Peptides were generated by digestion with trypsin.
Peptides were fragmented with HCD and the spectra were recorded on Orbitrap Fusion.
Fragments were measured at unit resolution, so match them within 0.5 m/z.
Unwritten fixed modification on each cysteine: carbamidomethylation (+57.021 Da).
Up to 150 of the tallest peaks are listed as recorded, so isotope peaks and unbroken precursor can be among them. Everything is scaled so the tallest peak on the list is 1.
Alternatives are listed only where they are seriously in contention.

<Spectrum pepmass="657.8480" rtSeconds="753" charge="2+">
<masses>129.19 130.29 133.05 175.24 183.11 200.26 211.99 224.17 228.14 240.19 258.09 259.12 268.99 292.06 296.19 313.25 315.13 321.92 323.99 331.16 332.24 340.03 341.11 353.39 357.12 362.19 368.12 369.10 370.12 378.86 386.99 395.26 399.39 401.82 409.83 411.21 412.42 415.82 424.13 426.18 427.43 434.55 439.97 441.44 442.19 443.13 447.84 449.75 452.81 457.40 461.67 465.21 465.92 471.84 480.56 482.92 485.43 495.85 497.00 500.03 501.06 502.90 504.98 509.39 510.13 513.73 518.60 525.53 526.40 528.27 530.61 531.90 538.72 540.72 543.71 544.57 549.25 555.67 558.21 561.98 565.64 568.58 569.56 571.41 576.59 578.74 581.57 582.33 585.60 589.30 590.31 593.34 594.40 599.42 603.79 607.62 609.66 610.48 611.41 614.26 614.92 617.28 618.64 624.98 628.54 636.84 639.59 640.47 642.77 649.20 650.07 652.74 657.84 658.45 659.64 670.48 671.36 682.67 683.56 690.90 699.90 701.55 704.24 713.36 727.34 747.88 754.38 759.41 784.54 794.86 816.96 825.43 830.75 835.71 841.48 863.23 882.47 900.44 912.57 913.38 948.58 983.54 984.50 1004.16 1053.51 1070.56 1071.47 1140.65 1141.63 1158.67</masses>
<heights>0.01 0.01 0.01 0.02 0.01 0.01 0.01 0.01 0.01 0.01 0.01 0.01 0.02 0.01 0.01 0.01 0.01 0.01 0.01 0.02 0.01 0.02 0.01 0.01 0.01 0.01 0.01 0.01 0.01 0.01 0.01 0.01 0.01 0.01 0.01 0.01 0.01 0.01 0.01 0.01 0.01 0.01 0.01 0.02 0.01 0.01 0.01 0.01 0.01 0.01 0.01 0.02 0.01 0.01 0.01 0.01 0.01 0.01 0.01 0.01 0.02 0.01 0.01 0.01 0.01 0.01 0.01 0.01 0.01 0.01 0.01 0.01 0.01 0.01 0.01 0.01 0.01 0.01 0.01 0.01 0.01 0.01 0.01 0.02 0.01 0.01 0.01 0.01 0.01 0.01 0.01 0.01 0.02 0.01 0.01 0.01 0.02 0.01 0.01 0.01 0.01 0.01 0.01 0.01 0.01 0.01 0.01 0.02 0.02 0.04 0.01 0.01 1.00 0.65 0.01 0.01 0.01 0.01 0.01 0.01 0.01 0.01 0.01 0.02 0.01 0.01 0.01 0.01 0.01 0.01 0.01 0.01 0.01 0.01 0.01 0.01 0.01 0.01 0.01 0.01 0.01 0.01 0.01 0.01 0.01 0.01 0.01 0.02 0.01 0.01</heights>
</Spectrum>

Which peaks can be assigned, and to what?
175.24 y1 +R
331.16 y2 +R
465.21 y8(2+)
501.06 y9(2+) +A
544.57 y10(2+) +S
129.19 b2 +GA
228.14 b3 +V
315.13 b4 +S
457.40 b6 +AA
727.34 b9 +QAA
984.50 b11 +QE
1140.65 b12 +R
200.26 a3
649.20 parent-H2O(2+)
1141.63 b12 13C

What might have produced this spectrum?
GAVSAAQAAQERR, secure, 99%

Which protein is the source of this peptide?
Serine--tRNA ligase (serS, A9VY49), residues 39 to 51.

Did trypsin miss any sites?
1 missed, following R12.

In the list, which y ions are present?
y1, y2, y8, y9 and y10.